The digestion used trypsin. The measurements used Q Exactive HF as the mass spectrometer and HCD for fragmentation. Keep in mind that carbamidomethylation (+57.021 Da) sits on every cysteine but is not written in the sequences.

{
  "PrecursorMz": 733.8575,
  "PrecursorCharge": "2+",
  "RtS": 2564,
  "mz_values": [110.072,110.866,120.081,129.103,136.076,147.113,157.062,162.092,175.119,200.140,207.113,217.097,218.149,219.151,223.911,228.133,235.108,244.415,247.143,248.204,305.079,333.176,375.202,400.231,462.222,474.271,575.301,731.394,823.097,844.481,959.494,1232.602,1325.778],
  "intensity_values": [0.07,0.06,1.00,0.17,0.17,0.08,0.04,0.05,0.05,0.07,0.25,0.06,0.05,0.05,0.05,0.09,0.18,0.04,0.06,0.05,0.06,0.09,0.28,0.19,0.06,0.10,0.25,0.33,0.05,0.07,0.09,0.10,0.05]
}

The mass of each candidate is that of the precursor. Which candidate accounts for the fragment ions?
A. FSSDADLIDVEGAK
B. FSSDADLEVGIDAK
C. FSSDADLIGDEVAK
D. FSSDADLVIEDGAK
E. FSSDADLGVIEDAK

Final answer: E, FSSDADLGVIEDAK.

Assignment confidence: 99%
Peak assignments: 120.081: imm(F) | 129.103: y(1)-H2O | 147.113: y(1) | 200.140: y(2)-H2O | 207.113: a(2) | 217.097: b(2)-H2O | 218.149: y(2) | 235.108: b(2) | 333.176: y(3) | 462.222: y(4) | 575.301: y(5) | 731.394: y(7) | 844.481: y(8) | 959.494: y(9) | 1232.602: y(12)